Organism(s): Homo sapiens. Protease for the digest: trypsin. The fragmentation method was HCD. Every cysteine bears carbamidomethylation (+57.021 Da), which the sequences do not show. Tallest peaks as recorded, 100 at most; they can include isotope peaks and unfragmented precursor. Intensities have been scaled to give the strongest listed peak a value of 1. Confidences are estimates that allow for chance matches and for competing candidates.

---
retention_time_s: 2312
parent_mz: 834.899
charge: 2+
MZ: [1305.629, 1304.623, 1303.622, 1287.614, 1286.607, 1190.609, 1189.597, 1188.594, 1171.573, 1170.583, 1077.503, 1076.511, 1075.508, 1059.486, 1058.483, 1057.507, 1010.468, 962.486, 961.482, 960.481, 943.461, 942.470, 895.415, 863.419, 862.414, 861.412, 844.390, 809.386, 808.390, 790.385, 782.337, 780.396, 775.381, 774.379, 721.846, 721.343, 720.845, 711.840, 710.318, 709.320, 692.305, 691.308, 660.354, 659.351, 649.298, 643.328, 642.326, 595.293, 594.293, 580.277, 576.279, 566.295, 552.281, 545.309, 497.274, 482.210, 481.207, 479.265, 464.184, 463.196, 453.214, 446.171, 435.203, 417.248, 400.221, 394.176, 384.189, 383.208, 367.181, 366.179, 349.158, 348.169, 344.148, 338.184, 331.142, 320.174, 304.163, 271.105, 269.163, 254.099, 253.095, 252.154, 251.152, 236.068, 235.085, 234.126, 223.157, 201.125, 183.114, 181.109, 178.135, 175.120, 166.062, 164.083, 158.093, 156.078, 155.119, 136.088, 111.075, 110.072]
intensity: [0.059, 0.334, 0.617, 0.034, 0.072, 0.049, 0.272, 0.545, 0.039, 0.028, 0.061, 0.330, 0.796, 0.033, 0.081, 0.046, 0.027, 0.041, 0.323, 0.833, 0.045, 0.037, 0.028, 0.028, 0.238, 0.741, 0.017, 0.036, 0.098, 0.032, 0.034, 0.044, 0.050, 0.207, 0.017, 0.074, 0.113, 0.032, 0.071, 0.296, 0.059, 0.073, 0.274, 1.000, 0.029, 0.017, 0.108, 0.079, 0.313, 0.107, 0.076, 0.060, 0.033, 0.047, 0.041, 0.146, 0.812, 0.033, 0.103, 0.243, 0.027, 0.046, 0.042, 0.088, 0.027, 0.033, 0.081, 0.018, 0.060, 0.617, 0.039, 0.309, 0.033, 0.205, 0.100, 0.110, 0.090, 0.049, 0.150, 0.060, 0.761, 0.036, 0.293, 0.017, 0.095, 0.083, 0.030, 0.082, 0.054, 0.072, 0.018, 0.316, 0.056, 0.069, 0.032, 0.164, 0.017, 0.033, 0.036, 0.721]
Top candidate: N[+0.9840]LHDLDVSDNQLER
Estimated confidence: 0.99
Not ruled out: none found
Mods: deamidation on N1; Matched intensity: 88%; Backbone bonds with an ion: 12 of 13; Protein's organism: Homo sapiens; Measured neutral mass: 1667.783 Da; Residues the ladder does not order: N1-L2
Matched peaks:
- 175.120: y1
- 304.163: y2
- 417.248: y3
- 545.309: y4
- 659.351: y5
- 774.379: y6
- 861.412: y7
- 960.481: y8
- 1075.508: y9
- 1188.594: y10
- 1303.622: y11
- 720.845: y12^2
- 366.179: b3
- 481.207: b4
- 594.293: b5
- 709.320: b6
- 808.390: b7
- 895.415: b8
- 158.093: y1-NH3
- 400.221: y3-NH3
- 642.326: y5-NH3
- 844.390: y7-NH3
- 942.470: y8-H2O
- 943.461: y8-NH3
- 1057.507: y9-H2O
- 1058.483: y9-NH3
- 1170.583: y10-H2O
- 1171.573: y10-NH3
- 711.840: y12-H2O^2
- 348.169: b3-H2O
- 463.196: b4-H2O
- 464.184: b4-NH3
- 576.279: b5-H2O
- 691.308: b6-H2O
- 790.385: b7-H2O
- 201.125: a2
- 338.184: a3
- 453.214: a4
- 566.295: a5
- 780.396: a7
- 223.157: int(LH-CO)
- 251.152: int(LH)
- 253.095: int(HD)
- 344.148: int(DLD)
- 479.265: int(LHDL)
- 110.072: H immonium
- 111.075: H immonium isotope
- 252.154: int(LH) isotope
- 254.099: int(HD) isotope
- 367.181: b3 isotope
- 482.210: b4 isotope
- 595.293: b5 isotope
- 643.328: y5-NH3 isotope
- 660.354: y5 isotope
- 710.318: b6 isotope
- 721.343: y12^2 isotope
- 721.846: y12^2 2nd isotope
- 775.381: y6 isotope
- 809.386: b7 isotope
- 862.414: y7 isotope
- 863.419: y7 2nd isotope
- 961.482: y8 isotope
- 962.486: y8 2nd isotope
- 1059.486: y9-NH3 isotope
- 1076.511: y9 isotope
- 1189.597: y10 isotope
- 1190.609: y10 2nd isotope
- 1304.623: y11 isotope
- 1305.629: y11 2nd isotope